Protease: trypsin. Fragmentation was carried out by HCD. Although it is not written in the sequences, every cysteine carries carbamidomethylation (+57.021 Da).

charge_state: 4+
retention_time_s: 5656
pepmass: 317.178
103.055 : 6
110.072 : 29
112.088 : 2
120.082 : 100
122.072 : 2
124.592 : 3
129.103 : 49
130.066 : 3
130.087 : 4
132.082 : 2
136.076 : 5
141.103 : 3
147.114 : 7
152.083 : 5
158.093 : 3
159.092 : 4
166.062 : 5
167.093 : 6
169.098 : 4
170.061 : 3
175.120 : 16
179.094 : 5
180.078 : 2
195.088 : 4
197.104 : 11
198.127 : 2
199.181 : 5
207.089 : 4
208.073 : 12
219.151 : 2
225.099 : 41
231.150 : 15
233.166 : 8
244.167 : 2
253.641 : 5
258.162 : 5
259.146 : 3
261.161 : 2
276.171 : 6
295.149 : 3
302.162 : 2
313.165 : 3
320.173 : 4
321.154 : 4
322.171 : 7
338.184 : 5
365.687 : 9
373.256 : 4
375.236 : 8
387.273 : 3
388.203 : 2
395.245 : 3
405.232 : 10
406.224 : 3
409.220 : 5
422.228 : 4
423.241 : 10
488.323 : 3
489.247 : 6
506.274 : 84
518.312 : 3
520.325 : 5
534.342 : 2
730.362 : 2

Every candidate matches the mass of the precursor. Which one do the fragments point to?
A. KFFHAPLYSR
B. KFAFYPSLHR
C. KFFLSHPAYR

Choose C, KFFLSHPAYR. Number of matched b and y ions: 4 for A, 2 for B and 11 for C.

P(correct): 0.99
Labelled peaks: 120.082 (F immonium) | 506.274 (y4+) | 225.099 (SH internal) | 110.072 (H immonium) | 175.120 (y1+) | 197.104 (SH-CO internal) | 405.232 (b3-H2O+) | 423.241 (b3+) | 365.687 (y6++) | 233.166 (FL-CO internal) | 322.171 (y5++) | 276.171 (b2+) | 489.247 (y4-NH3+) | 409.220 (y3+) | 338.184 (y2+) | 258.162 (b2-H2O+) | 253.641 (y4++) | 136.076 (Y immonium) | 207.089 (SH-H2O internal) | 422.228 (y7++) | 169.098 (PA internal) | 320.173 (y2-H2O+) | 321.154 (y2-NH3+) | 158.093 (y1-NH3+) | 259.146 (b2-NH3+) | 395.245 (a3+) | 518.312 (b4-H2O+) | 141.103 (PA-CO internal) | 112.088 (R-NH3 immonium) | 261.161 (FL internal) | 730.362 (y6+)